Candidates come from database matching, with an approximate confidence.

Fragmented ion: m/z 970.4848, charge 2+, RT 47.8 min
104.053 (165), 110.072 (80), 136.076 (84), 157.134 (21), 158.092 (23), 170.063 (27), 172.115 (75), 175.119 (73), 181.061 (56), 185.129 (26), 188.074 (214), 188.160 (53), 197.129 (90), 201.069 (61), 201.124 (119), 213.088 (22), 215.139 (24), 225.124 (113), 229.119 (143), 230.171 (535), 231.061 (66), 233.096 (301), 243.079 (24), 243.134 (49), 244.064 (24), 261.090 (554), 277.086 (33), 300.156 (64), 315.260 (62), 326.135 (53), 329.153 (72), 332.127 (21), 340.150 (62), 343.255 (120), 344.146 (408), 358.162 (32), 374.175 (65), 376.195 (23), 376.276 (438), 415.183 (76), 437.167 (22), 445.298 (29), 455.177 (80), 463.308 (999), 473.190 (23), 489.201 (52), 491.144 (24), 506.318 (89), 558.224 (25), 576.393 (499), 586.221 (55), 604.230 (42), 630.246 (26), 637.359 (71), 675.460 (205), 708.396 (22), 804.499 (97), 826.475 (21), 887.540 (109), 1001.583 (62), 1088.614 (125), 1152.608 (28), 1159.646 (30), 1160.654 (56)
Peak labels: 376.276 [y1 +K(+229.16)]; 463.308 [y2 +S]; 576.393 [y3 +I]; 675.460 [y4 +V]; 804.499 [y5 +E]; 1152.608 [y8 +SNM(+15.99)]; 261.090 [b2 +ME]; 374.175 [b3 +I]; 489.201 [b4 +D]; 604.230 [b5 +D]; 445.298 [y2-18]; 887.540 [y6-64]; 1001.583 [y7-64]; 1088.614 [y8-64]; 1159.646 [y9-64]; 243.079 [b2-18]; 586.221 [b5-18]; 233.096 [a2]; 157.134 [int(LA-28)]; 185.129 [int(LA)]; 201.124 [int(IS)]; 215.139 [int(EI-28)]; 225.124 [int(EI-18)]; 229.119 [int(ID)]; 231.061 [int(DD)]; 243.134 [int(EI)]; 277.086 [int(M(+15.99)E)]; 300.156 [int(DLA)]; 340.150 [int(EID-18)]; 344.146 [int(IDD)]; 358.162 [int(EID)]; 415.183 [int(DDLA)]; 473.190 [int(EIDD)]; 104.053 [imm(M)]; 230.171 [intact tag]
Call: MEIDDLASNM(+15.99)EVISK(+229.16)
Posterior probability: 99%
Modified residues: oxidation on M10 and a TMT 6/10/11-plex tag on K15
Matched intensity: 77%
Bond coverage: 10 of 14
Organism: Mus musculus
Observed mass: 1938.955 Da

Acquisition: The sample was prepared from Mus musculus. Conditions of this sample: strain: C57BL/6 background; material: tibialis anterior muscle; health: mixed: healthy and Duchenne muscular dystrophy models; time: 80 weeks of age; multiplexed genotypes: wild type, mdx, mdx52 (3 mice each); fraction: IEF fraction 07. Digestion protease: trypsin. The fragmentation method was HCD, and the measurements were made on Q Exactive.